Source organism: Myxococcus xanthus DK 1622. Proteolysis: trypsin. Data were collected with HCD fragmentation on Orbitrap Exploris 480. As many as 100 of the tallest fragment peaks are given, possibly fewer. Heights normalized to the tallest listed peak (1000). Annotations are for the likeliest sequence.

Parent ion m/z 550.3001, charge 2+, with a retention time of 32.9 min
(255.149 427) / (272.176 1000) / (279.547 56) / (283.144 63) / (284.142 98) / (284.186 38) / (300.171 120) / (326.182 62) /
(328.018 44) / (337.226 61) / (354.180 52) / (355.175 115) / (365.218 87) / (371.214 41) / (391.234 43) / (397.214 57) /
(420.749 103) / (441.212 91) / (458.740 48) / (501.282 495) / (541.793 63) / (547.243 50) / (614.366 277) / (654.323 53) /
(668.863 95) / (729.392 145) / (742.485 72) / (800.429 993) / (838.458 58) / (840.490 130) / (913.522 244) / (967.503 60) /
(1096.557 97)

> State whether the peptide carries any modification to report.
No reportable modification.

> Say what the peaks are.
a2 272.176 | PW internal 284.142 | b2 300.171 | PWA internal 355.175 | b3 371.214 | y4 501.282 | precursor-17^2 541.793 | y5 614.366 | y6 729.392 | y7 800.429 | y8 913.522

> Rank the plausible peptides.
* WIADLPWAK, confident, 99%

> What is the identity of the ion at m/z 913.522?
mz=913.522; ion=y8; description=the last 8 residues (IADLPWAK), charge 1+

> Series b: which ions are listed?
b2 and b3.